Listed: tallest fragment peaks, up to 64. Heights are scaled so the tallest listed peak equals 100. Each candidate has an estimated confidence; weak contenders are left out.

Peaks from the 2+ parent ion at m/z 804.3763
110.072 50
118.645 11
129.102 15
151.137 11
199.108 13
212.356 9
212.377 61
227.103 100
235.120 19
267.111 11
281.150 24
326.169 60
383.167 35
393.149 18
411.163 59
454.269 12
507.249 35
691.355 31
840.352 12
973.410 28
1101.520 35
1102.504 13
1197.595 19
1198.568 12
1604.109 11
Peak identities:
mz,ion
411.163,b4
110.072,immonium H
1101.520,b10
383.167,a4
507.249,y4
691.355,int PHEAQK
973.410,b9
281.150,y2
1197.595,y10
393.149,b4-H2O
454.269,int KPEV
1198.568,b11
Peptide candidates:
1. GSEHPHEAQKPEVY - strong
Modifications: none
Molecular formula: C70H102N20O24
Calculated monoisotopic mass: 1606.7376 Da
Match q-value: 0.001
Protein: Large ribosomal subunit protein uL13 (rplM, P70974)
Residues: 128-141
Precursor neutral mass: 1606.738 Da
Cleavage: one end was not made by the enzyme
Stretches of unproven order: G1-H4, P5-Q9, V13-Y14

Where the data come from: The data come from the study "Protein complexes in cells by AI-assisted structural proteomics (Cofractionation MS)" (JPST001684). The sample under study is from Bacillus subtilis subsp. subtilis str. 168. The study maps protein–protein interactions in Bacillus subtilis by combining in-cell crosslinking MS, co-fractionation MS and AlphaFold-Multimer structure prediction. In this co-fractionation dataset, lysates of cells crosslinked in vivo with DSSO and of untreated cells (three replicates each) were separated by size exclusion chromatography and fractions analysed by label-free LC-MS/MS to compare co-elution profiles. Conditions of this sample: strain: 168. Cleavage enzyme: trypsin. Measurements were performed with Q Exactive as the instrument.